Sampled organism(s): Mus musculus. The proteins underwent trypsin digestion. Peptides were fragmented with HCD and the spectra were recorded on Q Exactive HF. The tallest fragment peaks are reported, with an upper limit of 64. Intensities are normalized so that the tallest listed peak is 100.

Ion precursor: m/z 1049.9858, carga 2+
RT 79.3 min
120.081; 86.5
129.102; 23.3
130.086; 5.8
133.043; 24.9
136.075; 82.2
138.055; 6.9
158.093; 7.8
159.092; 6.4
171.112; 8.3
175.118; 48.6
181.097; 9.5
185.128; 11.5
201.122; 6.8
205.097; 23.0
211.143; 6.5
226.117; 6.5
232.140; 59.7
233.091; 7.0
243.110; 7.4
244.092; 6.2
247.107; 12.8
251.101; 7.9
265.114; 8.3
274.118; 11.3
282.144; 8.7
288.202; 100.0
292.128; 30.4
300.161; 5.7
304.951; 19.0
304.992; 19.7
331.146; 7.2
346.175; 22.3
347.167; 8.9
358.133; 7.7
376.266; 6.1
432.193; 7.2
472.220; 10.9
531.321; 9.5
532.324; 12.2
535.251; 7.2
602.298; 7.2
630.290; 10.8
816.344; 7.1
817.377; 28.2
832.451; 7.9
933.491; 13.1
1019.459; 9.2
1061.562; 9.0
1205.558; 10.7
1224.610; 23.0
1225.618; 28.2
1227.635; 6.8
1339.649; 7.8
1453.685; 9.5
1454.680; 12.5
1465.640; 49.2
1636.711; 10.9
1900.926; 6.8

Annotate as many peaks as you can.
mz,ion
136.075,immonium Y
158.093,y1-17
159.092,immonium W
175.118,y1
232.140,y2
247.107,b2-18
265.114,b2
346.175,b3-18
347.167,y3
817.377,y7
1019.459,y9
1205.558,y10
1465.640,y12
1636.711,y14

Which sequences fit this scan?
YTVVGNPYWMAPEMIN(deam)GR
Confidence: 99%

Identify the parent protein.
LIM domain kinase 1 (Limk1, P53668), residues 507 to 524.